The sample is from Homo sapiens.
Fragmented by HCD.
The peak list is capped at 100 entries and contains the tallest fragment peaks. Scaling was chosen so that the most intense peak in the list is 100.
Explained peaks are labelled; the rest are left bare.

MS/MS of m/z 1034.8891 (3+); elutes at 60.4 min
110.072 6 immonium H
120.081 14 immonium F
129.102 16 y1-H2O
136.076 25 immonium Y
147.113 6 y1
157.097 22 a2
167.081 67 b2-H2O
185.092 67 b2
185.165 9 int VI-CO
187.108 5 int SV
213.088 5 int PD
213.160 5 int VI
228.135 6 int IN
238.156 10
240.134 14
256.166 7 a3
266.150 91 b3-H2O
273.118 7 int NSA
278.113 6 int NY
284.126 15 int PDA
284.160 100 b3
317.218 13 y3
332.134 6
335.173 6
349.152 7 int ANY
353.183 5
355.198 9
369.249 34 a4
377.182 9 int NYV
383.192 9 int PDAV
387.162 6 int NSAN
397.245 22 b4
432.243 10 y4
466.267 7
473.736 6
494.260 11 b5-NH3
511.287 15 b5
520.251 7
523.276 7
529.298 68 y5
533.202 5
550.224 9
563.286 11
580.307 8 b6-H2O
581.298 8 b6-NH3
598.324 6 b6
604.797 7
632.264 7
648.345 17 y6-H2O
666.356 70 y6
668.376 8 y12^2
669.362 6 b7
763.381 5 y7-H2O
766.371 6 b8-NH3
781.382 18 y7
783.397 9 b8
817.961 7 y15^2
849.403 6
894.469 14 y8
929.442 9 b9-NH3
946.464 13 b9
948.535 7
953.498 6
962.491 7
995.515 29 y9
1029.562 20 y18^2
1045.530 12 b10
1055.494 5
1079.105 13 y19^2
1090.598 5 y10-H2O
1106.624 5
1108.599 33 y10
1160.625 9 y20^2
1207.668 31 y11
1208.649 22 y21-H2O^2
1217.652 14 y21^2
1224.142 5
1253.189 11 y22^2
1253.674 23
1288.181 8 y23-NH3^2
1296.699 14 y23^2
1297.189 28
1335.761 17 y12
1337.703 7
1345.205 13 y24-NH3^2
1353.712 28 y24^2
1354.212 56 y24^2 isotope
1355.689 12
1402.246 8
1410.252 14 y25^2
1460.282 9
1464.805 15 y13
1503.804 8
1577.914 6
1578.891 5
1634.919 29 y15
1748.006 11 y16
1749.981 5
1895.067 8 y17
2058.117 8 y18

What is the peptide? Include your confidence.
PSVINSANYVYFLGLEKVLTLDHPDAVK (prob. 0.99)

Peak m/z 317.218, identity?
The ion y3 gives the peak at m/z 317.218; it corresponds to the last 3 residues (AVK), charge 1+.

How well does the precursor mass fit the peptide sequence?
The expected m/z is 1034.8885, making the error +0.6 ppm.

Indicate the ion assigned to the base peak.
mz=284.160; ion=b3; description=the first 3 residues (PSV), charge 1+

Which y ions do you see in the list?
y1, y3, y4, y5, y6, y7, y8, y9, y10, y11, y12, y13, y15, y16, y17, y18, y19, y20, y21, y22, y23, y24 and y25.